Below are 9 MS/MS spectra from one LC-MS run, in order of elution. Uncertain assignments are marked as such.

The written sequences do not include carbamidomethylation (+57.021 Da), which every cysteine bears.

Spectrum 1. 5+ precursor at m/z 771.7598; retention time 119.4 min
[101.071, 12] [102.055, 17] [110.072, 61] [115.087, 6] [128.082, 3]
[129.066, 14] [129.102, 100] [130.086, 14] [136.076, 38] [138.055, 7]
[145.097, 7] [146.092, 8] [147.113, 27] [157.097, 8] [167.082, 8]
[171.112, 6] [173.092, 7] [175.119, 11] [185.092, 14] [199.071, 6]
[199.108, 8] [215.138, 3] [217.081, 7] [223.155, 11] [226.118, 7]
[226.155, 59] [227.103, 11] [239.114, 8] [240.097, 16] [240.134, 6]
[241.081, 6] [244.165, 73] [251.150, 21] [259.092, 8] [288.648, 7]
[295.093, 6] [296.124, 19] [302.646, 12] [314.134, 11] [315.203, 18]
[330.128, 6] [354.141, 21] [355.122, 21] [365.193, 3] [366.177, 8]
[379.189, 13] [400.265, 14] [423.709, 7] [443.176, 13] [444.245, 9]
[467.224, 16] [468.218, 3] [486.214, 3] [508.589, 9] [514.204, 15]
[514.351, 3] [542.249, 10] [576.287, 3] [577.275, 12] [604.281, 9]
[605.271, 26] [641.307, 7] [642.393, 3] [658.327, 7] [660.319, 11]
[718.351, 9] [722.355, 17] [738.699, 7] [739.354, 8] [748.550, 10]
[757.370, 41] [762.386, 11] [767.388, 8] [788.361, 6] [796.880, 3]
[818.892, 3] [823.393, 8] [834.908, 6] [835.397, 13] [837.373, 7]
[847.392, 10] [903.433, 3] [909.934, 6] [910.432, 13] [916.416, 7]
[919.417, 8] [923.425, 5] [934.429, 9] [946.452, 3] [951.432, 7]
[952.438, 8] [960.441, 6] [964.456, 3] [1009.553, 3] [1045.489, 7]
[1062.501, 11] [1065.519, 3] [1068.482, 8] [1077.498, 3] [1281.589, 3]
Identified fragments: 147.113 (y1), 244.165 (y2), 315.203 (y3), 444.245 (y4), 660.319 (y6), 757.370 (y7), 379.189 (y7²⁺), 762.386 (y13²⁺), 508.589 (y13³⁺), 129.102 (y1-H2O), 130.086 (y1-NH3), 226.155 (y2-H2O), 739.354 (y7-H2O), 837.373 (y14-NH3²⁺), 239.114 (b2-H2O), 240.097 (b2-NH3), 354.141 (b3-H2O), 355.122 (b3-NH3), 467.224 (b4-H2O), 604.281 (b5-H2O), 605.271 (b5-NH3), 302.646 (b5-H2O²⁺), 718.351 (b6-NH3), 847.392 (b7-NH3), 423.709 (b7-H2O²⁺), 934.429 (b8-NH3), 658.327 (b11-NH3²⁺), 722.355 (b12-NH3²⁺), 834.908 (b14-H2O²⁺), 835.397 (b14-NH3²⁺), 960.441 (b16-NH3²⁺), 101.071 (a1), 157.097 (internal SP-CO), 167.082 (internal SP-H2O), 185.092 (internal SP), 199.071 (internal ES-H2O), 199.108 (internal PE-CO), 217.081 (internal ES), 223.155 (internal LH-CO), 226.118 (internal PQ), 227.103 (internal PE), 241.081 (internal EE-H2O), 251.150 (internal LH), 259.092 (internal EE), 296.124 (internal ESP-H2O), 314.134 (internal ESP), 330.128 (internal EEA), 366.177 (internal DLH), 443.176 (internal PSEE), 542.249 (internal PRCQ), 102.055 (imm. E), 110.072 (imm. H), 136.076 (imm. Y)
Candidate sequences: {"QQDLHLESPQRQPEYSPES(+79.97)PRCQPKPSEEAPK isolated at M+2": 0.50, "QQDLHLESPQRQPEYS(+79.97)PESPRCQPKPSEEAPK isolated at M+2": 0.15, "QQDLHLES(+79.97)PQRQPEYSPESPRCQPKPSEEAPK isolated at M+2": 0.15, "QQDLHLESPQRQPEY(+79.97)SPESPRCQPKPSEEAPK isolated at M+2": 0.05}
Source protein: Coiled-coil domain-containing protein 86 (CCDC86, Q9H6F5)
Position in protein: 95-126
Protein's organism: Homo sapiens

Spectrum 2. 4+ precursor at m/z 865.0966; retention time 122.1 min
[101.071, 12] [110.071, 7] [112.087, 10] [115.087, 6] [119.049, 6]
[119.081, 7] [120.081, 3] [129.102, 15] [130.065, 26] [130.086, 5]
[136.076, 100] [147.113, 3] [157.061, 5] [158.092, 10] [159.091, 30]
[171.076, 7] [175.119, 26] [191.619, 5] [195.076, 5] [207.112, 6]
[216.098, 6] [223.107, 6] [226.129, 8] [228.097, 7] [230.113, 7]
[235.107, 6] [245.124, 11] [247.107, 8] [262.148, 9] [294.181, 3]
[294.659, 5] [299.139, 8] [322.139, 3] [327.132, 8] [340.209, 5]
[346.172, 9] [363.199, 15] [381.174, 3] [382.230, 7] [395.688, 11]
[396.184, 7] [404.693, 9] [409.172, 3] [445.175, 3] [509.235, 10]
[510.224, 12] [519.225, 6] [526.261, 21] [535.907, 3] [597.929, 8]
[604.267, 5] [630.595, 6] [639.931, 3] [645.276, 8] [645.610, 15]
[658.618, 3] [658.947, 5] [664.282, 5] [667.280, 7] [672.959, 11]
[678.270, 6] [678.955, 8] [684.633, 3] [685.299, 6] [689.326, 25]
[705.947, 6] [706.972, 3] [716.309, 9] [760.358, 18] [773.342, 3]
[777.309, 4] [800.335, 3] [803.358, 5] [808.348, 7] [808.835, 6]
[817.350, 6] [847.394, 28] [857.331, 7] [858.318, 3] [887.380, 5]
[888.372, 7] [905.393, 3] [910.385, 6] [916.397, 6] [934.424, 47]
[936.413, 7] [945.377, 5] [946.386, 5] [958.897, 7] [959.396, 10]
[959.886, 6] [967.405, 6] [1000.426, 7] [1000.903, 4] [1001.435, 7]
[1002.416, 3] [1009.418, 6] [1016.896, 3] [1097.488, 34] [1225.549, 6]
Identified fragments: 175.119 (y1), 262.148 (y2), 363.199 (y3), 526.261 (y4), 689.326 (y5), 760.358 (y6), 847.394 (y7), 934.424 (y8), 1097.488 (y9), 1225.549 (y10), 158.092 (y1-NH3), 245.124 (y2-NH3), 346.172 (y3-NH3), 509.235 (y4-NH3), 604.267 (y10-H2O²⁺), 226.129 (b2-H3PO4), 382.230 (b3-H3PO4), 191.619 (b3-H3PO4²⁺), 404.693 (b7-H3PO4²⁺), 519.225 (b9-H3PO4²⁺), 207.112 (internal AY-CO), 216.098 (internal NT), 230.113 (internal TQ), 235.107 (internal AY), 299.139 (internal YY-CO), 322.139 (internal SAY), 327.132 (internal YY), 409.172 (internal YSSA), 101.071 (imm. Q), 110.071 (imm. H), 112.087 (imm. R-NH3), 136.076 (imm. Y), 159.091 (imm. W)
Candidate sequences: {"RS(+79.97)RSHSDNDRPNCS(+79.97)WNTQYSSAYYTSR isolated at M+2": 0.40, "RSRS(+79.97)HSDNDRPNCS(+79.97)WNTQYSSAYYTSR isolated at M+2": 0.15, "RS(+79.97)RSHSDNDRPNCSWNT(+79.97)QYSSAYYTSR isolated at M+2": 0.15, "RSRSHS(+79.97)DNDRPNCS(+79.97)WNTQYSSAYYTSR isolated at M+2": 0.10}

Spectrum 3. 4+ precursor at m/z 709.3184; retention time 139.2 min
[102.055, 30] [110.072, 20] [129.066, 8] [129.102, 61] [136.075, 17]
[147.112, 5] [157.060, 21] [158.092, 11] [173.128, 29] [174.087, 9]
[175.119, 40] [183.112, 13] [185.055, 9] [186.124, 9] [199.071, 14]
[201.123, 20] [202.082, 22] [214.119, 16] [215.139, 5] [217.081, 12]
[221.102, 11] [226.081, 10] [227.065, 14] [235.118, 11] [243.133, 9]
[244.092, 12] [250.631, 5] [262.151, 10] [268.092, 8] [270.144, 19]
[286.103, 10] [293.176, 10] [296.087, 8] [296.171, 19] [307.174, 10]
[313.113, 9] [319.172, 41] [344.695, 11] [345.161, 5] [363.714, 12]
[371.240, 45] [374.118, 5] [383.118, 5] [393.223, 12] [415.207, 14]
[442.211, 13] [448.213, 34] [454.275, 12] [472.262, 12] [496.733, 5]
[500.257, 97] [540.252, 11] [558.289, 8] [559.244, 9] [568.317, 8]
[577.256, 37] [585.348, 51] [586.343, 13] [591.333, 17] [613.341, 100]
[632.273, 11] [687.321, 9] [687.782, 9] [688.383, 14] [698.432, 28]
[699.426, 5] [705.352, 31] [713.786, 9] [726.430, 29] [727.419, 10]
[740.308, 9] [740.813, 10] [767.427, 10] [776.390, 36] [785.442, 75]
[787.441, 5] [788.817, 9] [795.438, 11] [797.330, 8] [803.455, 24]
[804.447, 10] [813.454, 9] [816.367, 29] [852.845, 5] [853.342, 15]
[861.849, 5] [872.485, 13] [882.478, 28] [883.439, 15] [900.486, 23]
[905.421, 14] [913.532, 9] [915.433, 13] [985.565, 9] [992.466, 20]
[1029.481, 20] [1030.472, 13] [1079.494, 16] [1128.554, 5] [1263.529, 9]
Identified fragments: 175.119 (y1), 262.151 (y2), 319.172 (y3), 448.213 (y4), 577.256 (y5), 705.352 (y6), 776.390 (y7), 905.421 (y8), 992.466 (y9), 496.733 (y9²⁺), 1079.494 (y10), 540.252 (y10²⁺), 158.092 (b3²⁺), 500.257 (b5), 250.631 (b5²⁺), 613.341 (b6), 307.174 (b6²⁺), 726.430 (b7), 363.714 (b7²⁺), 813.454 (b8), 900.486 (b9), 559.244 (y5-H2O), 1263.529 (y12-H3PO4), 632.273 (y12-H3PO4²⁺), 740.308 (y14-H3PO4²⁺), 797.330 (y15-H3PO4²⁺), 861.849 (y16-H3PO4²⁺), 795.438 (b8-H2O), 882.478 (b9-H2O), 472.262 (a5), 585.348 (a6), 698.432 (a7), 102.055 (imm. E), 740.813 (y14-H3PO4²⁺ M+1)
Candidate sequences: {"RASQGLLSSIENSES(+79.97)DSSEAKEEGSR isolated at M+1": 0.90, "RASQGLLSSIENS(+79.97)ESDSSEAKEEGSR isolated at M+1": 0.10}
Modified residues: phosphorylation on S15
Calculated monoisotopic mass: 2832.2411 Da
Source protein: Telomere-associated protein RIF1 (RIF1, Q5UIP0)
Position in protein: 1540-1565
Protein's organism: Homo sapiens

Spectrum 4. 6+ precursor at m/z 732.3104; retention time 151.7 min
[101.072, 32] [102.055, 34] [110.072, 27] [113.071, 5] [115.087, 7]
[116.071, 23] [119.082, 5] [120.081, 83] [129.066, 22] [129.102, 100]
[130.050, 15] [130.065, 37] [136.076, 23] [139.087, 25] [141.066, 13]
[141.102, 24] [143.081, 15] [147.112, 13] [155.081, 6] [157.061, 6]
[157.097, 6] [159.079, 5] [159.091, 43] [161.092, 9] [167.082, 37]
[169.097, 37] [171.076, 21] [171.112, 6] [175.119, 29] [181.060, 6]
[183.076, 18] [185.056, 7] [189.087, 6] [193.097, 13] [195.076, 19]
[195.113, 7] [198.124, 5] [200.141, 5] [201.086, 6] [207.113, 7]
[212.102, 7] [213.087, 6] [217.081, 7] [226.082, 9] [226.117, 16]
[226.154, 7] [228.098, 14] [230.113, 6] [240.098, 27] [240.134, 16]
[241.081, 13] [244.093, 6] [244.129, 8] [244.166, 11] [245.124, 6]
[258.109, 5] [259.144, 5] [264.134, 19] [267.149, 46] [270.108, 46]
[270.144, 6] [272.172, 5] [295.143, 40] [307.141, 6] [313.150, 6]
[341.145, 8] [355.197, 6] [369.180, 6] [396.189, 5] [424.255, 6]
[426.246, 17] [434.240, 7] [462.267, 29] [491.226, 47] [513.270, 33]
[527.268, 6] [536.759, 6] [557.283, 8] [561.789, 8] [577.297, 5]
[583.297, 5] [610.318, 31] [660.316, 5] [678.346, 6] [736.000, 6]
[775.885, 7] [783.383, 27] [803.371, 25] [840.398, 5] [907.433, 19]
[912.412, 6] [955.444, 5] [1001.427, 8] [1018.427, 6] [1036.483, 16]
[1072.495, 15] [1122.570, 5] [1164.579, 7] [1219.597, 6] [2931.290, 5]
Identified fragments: 175.119 (y1), 462.267 (y4), 577.297 (y5), 678.346 (y6), 907.433 (y8), 1036.483 (y9), 1164.579 (y10), 775.885 (y14²⁺), 840.398 (y15²⁺), 955.444 (y17²⁺), 189.087 (b2), 245.124 (y2-NH3), 660.316 (y6-H2O), 171.076 (b2-H2O), 228.098 (b3-H2O), 161.092 (a2), 101.072 (imm. Q), 102.055 (imm. E), 120.081 (imm. F), 159.091 (imm. W)
Candidate sequences: {"STGVS(+79.97)FWTQDSDENEQEQQSDTEEGSNKKETQTDSISR isolated at M+1": 0.35, "STGVSFWT(+79.97)QDSDENEQEQQSDTEEGSNKKETQTDSISR isolated at M+1": 0.15, "STGVSFWTQDS(+79.97)DENEQEQQSDTEEGSNKKETQTDSISR isolated at M+1": 0.10, "S(+79.97)TGVSFWTQDSDENEQEQQSDTEEGSNKKETQTDSISR isolated at M+1": 0.10}

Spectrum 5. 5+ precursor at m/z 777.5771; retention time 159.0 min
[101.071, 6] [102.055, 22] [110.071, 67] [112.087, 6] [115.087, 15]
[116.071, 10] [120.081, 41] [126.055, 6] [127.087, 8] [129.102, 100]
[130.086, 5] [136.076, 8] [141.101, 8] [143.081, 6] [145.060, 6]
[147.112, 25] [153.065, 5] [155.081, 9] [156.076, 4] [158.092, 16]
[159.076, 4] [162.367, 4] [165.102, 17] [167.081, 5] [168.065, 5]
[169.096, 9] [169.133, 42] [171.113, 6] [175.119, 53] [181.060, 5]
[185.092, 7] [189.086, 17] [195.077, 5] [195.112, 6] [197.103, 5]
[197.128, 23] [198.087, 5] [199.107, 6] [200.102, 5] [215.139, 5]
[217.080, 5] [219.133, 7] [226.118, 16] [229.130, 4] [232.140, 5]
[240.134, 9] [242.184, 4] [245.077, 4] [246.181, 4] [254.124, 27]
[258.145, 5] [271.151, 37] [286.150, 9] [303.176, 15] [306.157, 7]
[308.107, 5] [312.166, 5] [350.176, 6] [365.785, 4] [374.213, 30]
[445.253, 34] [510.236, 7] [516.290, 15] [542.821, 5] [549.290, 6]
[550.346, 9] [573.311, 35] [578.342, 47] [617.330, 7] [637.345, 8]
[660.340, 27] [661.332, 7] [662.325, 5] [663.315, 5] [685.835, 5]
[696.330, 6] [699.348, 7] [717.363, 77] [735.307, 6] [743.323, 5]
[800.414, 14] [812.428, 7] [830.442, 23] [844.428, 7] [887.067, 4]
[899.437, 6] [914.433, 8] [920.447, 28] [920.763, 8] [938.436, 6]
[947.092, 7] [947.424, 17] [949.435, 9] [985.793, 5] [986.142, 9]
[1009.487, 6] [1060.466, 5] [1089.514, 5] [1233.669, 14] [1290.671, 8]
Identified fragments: 175.119 (y1), 232.140 (y2), 303.176 (y3), 374.213 (y4), 445.253 (y5), 516.290 (y6), 573.311 (y7), 660.340 (y8), 717.363 (y9), 830.442 (y10), 271.151 (b2), 578.342 (b5), 1233.669 (b12), 617.330 (b12²⁺), 1290.671 (b13), 800.414 (b16²⁺), 887.067 (b24³⁺), 158.092 (y1-NH3), 286.150 (y3-NH3), 699.348 (y9-H2O), 350.176 (y9-H2O²⁺), 812.428 (y10-H2O), 1060.466 (y21-NH3²⁺), 254.124 (b2-NH3), 637.345 (b13-NH3²⁺), 1009.487 (b20-H3PO4²⁺), 550.346 (a5), 115.087 (internal AA-CO), 127.087 (internal GP-CO), 141.101 (internal PA-CO), 143.081 (internal AA), 145.060 (internal GS), 155.081 (internal GP), 159.076 (internal GT), 169.096 (internal PA), 169.133 (internal PV-CO), 171.113 (internal LG), 195.112 (internal PP), 197.128 (internal PV), 199.107 (internal PT), 200.102 (internal GAA), 217.080 (internal DE-CO), 226.118 (internal PAG), 240.134 (internal LGS-H2O), 245.077 (internal DE), 258.145 (internal LGS), 102.055 (imm. E), 112.087 (imm. R-NH3), 120.081 (imm. F)
Candidate sequences: {"NRPPLPAGTNSKGPPDFSS(+79.97)DEEREPTPVLGSGAAAAGR isolated at M+1": 0.35, "NRPPLPAGTNSKGPPDFS(+79.97)SDEEREPTPVLGSGAAAAGR isolated at M+1": 0.35, "NRPPLPAGTNSKGPPDFSSDEEREPT(+79.97)PVLGSGAAAAGR isolated at M+1": 0.15}
Source protein: Lamina-associated polypeptide 2, isoform alpha (TMPO, P42166)
Position in protein: 49-86
Protein's organism: Homo sapiens

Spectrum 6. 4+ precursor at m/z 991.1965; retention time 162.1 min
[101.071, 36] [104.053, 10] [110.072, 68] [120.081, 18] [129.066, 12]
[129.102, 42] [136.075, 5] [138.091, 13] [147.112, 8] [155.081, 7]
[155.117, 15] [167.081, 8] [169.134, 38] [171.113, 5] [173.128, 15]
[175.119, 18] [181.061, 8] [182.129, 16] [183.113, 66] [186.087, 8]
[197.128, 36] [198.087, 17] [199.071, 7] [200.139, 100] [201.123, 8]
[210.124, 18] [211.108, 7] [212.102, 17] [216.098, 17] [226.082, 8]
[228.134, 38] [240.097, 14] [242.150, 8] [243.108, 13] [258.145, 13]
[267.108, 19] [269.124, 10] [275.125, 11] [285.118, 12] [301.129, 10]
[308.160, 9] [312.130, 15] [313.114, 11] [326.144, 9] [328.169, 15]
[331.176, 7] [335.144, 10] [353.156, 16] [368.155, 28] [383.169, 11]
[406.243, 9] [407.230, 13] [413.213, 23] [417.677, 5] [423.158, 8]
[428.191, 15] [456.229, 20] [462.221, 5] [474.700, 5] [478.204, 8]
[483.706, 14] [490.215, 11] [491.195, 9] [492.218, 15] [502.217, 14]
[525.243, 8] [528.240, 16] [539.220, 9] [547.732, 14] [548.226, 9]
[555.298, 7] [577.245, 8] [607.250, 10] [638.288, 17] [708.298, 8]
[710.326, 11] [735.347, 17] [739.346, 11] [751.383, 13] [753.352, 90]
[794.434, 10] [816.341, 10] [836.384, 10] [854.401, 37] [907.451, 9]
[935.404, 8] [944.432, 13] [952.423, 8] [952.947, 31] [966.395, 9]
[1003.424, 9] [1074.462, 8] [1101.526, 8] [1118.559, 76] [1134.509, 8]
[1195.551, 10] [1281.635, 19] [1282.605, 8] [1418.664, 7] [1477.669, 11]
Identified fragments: 147.112 (y1), 413.213 (y3), 528.240 (y4), 753.352 (y6), 854.401 (y7), 739.346 (y13²⁺), 1074.462 (y31³⁺), 228.134 (b2), 555.298 (b5), 129.102 (y1-H2O), 258.145 (y2-H2O), 638.288 (y5-H2O), 735.347 (y6-H2O), 836.384 (y7-H2O), 952.947 (y18-H3PO4²⁺), 210.124 (b2-H2O), 211.108 (b2-NH3), 308.160 (b3-NH3), 406.243 (b4-H2O), 407.230 (b4-NH3), 101.071 (a1), 200.139 (a2), 198.087 (internal GTG-H2O), 212.102 (internal PGG), 216.098 (internal GTG), 243.108 (internal QGG), 328.169 (internal PVM), 428.191 (internal GQNQ), 456.229 (internal PVMQ), 478.204 (internal PQDH), 525.243 (internal PGQNQ), 607.250 (internal PQDHE), 104.053 (imm. M), 110.072 (imm. H), 120.081 (imm. F)
Candidate sequences: {"QVPVMQGTGM(+15.99)QGASIQGGSQPGGFS(+79.97)PGQNQVTPQDHEK isolated at M+1": 0.65, "QVPVMQGT(+79.97)GM(+15.99)QGASIQGGSQPGGFSPGQNQVTPQDHEK isolated at M+1": 0.15}

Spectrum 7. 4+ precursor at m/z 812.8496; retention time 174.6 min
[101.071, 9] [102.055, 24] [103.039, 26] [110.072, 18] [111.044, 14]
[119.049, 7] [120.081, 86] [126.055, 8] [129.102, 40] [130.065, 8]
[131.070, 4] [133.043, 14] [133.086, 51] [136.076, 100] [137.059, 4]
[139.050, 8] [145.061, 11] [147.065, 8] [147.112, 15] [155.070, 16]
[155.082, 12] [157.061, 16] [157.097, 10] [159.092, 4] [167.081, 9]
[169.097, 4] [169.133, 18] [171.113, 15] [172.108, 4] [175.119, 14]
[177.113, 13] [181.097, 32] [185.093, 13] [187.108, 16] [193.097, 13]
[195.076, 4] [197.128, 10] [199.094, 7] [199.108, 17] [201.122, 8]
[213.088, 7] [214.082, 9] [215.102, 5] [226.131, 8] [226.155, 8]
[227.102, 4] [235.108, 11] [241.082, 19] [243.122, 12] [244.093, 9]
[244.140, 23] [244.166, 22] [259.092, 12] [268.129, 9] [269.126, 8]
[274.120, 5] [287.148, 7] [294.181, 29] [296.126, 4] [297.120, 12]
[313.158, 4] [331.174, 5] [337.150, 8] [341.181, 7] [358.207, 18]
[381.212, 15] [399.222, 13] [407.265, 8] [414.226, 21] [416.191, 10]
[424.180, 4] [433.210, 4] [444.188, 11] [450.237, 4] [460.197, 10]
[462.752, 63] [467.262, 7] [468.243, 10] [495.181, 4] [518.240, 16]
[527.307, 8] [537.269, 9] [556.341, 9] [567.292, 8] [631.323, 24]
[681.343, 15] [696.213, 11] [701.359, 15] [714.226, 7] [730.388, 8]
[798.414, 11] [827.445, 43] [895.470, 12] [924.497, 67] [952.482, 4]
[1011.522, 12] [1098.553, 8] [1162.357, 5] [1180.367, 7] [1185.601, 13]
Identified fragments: 147.112 (y1), 244.166 (y2), 358.207 (y3), 518.240 (y4), 631.323 (y5), 730.388 (y6), 827.445 (y7), 414.226 (y7²⁺), 924.497 (y8), 462.752 (y8²⁺), 1011.522 (y9), 1098.553 (y10), 1185.601 (y11), 244.140 (b2), 1180.367 (b11), 129.102 (y1-H2O), 226.155 (y2-H2O), 341.181 (y3-NH3), 226.131 (b2-H2O), 313.158 (b3-H3PO4), 460.197 (b4-H3PO4), 274.120 (b5-H3PO4²⁺), 714.226 (b6-H2O), 1162.357 (b11-H2O), 145.061 (internal GS), 157.097 (internal SP-CO), 167.081 (internal SP-H2O), 169.133 (internal PV-CO), 171.113 (internal PT-CO), 181.097 (internal PT-H2O), 185.093 (internal SP), 197.128 (internal PV), 199.108 (internal PT), 201.122 (internal LS), 235.108 (internal FS), 294.181 (internal PPV), 381.212 (internal SPPV), 399.222 (internal SPTL), 407.265 (internal PPVL), 567.292 (internal PPVLC), 681.343 (internal PPVLCN), 120.081 (imm. F), 133.043 (imm. C(cam)), 136.076 (imm. Y)
Candidate sequences: {"RSS(+79.97)M(+15.99)SSCGSSGYFSSSPTLSSSPPVLCNPK isolated at M+1": 0.35, "RSSM(+15.99)S(+79.97)SCGSSGYFSSSPTLSSSPPVLCNPK isolated at M+1": 0.25, "RS(+79.97)SM(+15.99)SSCGSSGYFSSSPTLSSSPPVLCNPK isolated at M+1": 0.15, "RSSM(+15.99)SS(+79.97)CGSSGYFSSSPTLSSSPPVLCNPK isolated at M+1": 0.10}
Source protein: DEP domain-containing mTOR-interacting protein (DEPTOR, Q8TB45)
Position in protein: 278-307
Protein's organism: Homo sapiens

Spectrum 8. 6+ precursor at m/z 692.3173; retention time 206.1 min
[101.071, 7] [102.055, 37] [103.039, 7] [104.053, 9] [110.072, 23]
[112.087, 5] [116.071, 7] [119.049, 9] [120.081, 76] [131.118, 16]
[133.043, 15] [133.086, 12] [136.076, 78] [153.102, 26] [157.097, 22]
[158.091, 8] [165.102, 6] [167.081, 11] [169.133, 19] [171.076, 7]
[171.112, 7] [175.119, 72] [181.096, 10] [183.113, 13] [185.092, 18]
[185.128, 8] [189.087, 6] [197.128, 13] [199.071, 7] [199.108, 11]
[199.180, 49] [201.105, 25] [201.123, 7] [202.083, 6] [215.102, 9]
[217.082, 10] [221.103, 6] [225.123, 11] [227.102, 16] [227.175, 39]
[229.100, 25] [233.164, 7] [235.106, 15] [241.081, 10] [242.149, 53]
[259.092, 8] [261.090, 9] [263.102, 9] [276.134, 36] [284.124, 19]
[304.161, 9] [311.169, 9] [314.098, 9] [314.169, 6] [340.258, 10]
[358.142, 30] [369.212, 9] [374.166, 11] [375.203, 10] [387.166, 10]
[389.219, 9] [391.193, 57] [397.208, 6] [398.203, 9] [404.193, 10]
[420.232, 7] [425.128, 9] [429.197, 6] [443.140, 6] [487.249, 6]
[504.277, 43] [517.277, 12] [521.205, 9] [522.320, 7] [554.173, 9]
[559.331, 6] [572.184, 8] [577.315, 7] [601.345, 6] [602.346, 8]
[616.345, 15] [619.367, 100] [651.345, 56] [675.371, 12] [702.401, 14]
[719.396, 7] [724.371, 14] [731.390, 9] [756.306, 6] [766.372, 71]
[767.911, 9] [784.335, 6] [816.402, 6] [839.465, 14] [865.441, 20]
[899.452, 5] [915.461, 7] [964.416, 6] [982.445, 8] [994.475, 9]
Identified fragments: 175.119 (y1), 522.320 (y4), 619.367 (y5), 724.371 (y12²⁺), 816.402 (y14²⁺), 242.149 (b2), 389.219 (b3), 517.277 (b4), 616.345 (b5), 899.452 (b8), 158.091 (y1-NH3), 602.346 (y5-NH3), 702.401 (y6-H3PO4), 839.465 (y7-H3PO4), 420.232 (y7-H3PO4²⁺), 577.315 (y10-H3PO4²⁺), 675.371 (y12-H3PO4²⁺), 225.123 (b2-NH3), 284.124 (internal PEG), 311.169 (internal PVN), 358.142 (internal PME), 375.203 (internal FQV), 397.208 (internal PEGL), 398.203 (internal SPVN), 404.193 (internal QFQ), 521.205 (internal PMEY), 101.071 (imm. Q), 102.055 (imm. E), 104.053 (imm. M), 110.072 (imm. H), 112.087 (imm. R-NH3), 120.081 (imm. F), 133.043 (imm. C(cam)), 136.076 (imm. Y)
Candidate sequences: {"LQFQVPEGLCASSPTLTS(+79.97)PMEYPSPVNSLHT(+79.97)PPLHR isolated at M+1": 0.35, "LQFQVPEGLCASS(+79.97)PTLTSPMEYPSPVNSLHT(+79.97)PPLHR isolated at M+1": 0.30, "LQFQVPEGLCAS(+79.97)SPTLTSPMEYPSPVNSLHT(+79.97)PPLHR isolated at M+1": 0.10, "LQFQVPEGLCASSPTLT(+79.97)SPMEYPSPVNSLHT(+79.97)PPLHR isolated at M+1": 0.05}

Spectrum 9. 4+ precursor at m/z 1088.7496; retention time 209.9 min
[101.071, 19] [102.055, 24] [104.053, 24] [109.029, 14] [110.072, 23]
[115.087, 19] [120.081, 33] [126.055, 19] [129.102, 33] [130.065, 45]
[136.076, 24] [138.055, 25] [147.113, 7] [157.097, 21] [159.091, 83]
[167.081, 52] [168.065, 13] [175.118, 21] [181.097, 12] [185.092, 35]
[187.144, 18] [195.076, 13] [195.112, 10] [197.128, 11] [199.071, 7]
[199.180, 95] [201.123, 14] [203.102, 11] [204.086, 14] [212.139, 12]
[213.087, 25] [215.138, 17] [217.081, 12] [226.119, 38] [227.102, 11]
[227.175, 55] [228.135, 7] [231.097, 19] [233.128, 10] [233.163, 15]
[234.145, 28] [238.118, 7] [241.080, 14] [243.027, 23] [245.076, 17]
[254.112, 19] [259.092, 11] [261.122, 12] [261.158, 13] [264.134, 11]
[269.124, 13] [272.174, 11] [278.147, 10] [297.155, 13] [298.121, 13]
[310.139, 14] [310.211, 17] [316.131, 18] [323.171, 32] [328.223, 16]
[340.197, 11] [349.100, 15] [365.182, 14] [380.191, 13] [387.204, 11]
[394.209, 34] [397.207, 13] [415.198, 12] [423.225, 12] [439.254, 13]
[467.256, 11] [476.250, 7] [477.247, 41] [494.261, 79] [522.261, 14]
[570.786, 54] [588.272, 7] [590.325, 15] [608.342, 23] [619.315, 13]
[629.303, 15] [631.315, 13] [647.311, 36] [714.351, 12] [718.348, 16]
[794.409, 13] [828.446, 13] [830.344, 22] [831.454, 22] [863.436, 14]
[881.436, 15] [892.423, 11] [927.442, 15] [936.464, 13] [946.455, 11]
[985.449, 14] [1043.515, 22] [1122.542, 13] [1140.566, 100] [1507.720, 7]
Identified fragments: 147.113 (y1), 234.145 (y2), 397.207 (y3), 494.261 (y4), 631.315 (y5), 718.348 (y6), 946.455 (y8), 1043.515 (y9), 522.261 (y9²⁺), 1140.566 (y10), 570.786 (y10²⁺), 985.449 (y18²⁺), 227.175 (b2), 328.223 (b3), 129.102 (y1-H2O), 476.250 (y4-H2O), 1122.542 (y10-H2O), 936.464 (y18-H3PO4²⁺), 310.211 (b3-H2O), 439.254 (b4-H2O), 199.180 (a2), 269.124 (internal PGN), 297.155 (internal PQA), 298.121 (internal PSM-H2O), 310.139 (internal PPD), 316.131 (internal PSM), 323.171 (internal PPQ), 349.100 (internal CGM), 387.204 (internal LWS), 394.209 (internal PPQA), 415.198 (internal PSMV), 423.225 (internal PPDL), 647.311 (internal PPDLSH), 101.071 (imm. Q), 102.055 (imm. E), 104.053 (imm. M), 110.072 (imm. H), 136.076 (imm. Y), 159.091 (imm. W)
Candidate sequences: {"LITEPPQAT(+79.97)LWSPSMVCGMTTPPTS(+79.97)PGNVPPDLSHPYSK isolated at M+1": 0.50, "LITEPPQAT(+79.97)LWSPSMVCGMTTPPT(+79.97)SPGNVPPDLSHPYSK isolated at M+1": 0.15, "LITEPPQATLWS(+79.97)PSMVCGMTTPPTS(+79.97)PGNVPPDLSHPYSK isolated at M+1": 0.10}

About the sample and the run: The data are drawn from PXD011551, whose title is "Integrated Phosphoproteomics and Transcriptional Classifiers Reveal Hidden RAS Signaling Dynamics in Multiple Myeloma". The biological source of the sample is Homo sapiens. Phosphoproteomics of human multiple myeloma cell lines to study RAS-related signaling. Here two lines, MM.1S and AMO-1, are profiled in three biological replicates each, label-free. Experimental condition: health: multiple myeloma; strain: MM.1S; extract: phosphopeptide enrichment (Fe3+-IMAC). The protease used was trypsin. Acquisition: HCD on Q Exactive Plus.